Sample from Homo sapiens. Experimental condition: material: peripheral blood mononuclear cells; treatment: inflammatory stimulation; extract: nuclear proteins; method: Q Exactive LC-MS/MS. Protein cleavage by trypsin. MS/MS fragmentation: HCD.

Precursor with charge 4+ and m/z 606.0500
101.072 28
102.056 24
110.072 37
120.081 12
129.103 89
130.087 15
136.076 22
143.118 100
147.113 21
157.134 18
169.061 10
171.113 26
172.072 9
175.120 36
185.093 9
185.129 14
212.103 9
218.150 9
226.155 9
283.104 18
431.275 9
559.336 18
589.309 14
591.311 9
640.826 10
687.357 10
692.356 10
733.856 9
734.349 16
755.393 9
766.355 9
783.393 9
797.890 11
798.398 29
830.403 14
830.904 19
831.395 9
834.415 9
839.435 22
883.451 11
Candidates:
  GLEGN(deam)ANSPAHLRGPEQTSGQTAK	toss-up, 45%
  GLEGNAN(deam)SPAHLRGPEQTSGQTAK	toss-up, 40%
  GLEGNANSPAHLRGPEQ(deam)TSGQTAK	long shot, 5%
The doubt is over which residue is modified.
Protein: Biorientation of chromosomes in cell division protein 1-like 1 (BOD1L1, Q8NFC6)
Organism: Homo sapiens
What each peak is for the leading candidate: 101.07 -> immonium Q, 102.06 -> immonium E, 110.07 -> immonium H, 129.10 -> y1-H2O, 130.09 -> y1-NH3, 143.12 -> a2, 147.11 -> y1, 171.11 -> b2, 218.15 -> y2, 591.31 -> y6, 692.36 -> y7, 755.39 -> y14 2+, 839.44 -> y16 2+